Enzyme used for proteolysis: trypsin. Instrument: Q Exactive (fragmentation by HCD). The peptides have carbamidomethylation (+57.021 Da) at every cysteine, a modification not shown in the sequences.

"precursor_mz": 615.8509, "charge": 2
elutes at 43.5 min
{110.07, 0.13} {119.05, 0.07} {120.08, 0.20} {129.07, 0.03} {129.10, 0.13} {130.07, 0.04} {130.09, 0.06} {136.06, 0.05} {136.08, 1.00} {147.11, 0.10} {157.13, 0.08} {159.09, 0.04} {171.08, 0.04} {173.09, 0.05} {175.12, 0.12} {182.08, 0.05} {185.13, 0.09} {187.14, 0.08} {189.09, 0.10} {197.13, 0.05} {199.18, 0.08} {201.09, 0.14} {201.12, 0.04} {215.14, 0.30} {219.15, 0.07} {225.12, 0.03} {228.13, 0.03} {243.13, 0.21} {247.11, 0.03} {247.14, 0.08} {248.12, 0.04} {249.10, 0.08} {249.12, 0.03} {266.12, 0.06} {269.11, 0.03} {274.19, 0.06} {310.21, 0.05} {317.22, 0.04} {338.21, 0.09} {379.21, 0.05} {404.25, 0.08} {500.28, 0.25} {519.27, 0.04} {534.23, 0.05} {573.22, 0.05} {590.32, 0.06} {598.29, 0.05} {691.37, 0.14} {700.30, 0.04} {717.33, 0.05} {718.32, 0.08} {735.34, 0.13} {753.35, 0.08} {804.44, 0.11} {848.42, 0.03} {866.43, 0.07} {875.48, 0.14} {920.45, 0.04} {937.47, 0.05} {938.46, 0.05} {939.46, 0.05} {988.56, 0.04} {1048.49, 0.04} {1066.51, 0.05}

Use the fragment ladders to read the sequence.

Taking the precursor at m/z 615.8509 with its charge of 2+, we get a neutral mass of 1229.687 Da.

The y ions, taken from the C-terminus, build up from water plus a proton (19.018):
y1 147.11: +128.09 = K
y3 317.22: +170.11 = a gap, perhaps A + V, or G + L/I
y4 404.25: +87.03 = S
y5 519.27: +115.02 = D
y6 590.32: +71.05 = A
y7 691.37: +101.05 = T
y8 804.44: +113.07 = L/I
y9 875.48: +71.04 = A
y10 988.56: +113.08 = L/I
Going from the last y ion to the whole peptide (MH+): 242.13 = a gap, perhaps E + L/I, or K + N

So far the sequence reads (242.13 Da)LALTADS(170.11 Da)K, with masses in place of the unread parts. Read L as L or I.

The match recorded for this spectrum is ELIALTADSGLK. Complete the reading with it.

The gap of 242.13 is EL, calculated 242.127.
The gap of 170.11 is GL, calculated 170.106.
Peptide mass: 1229.687 Da (calculated).

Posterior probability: 99%
What each peak is: 215.14 (a2) | 243.13 (b2) | 875.48 (y9) | 691.37 (y7) | 129.10 (y1-H2O) | 804.44 (y8) | 147.11 (y1) | 338.21 (b3-H2O) | 404.25 (y4) | 590.32 (y6) | 130.09 (y1-NH3) | 988.56 (y10) | 317.22 (y3) | 519.27 (y5) | 225.12 (b2-H2O)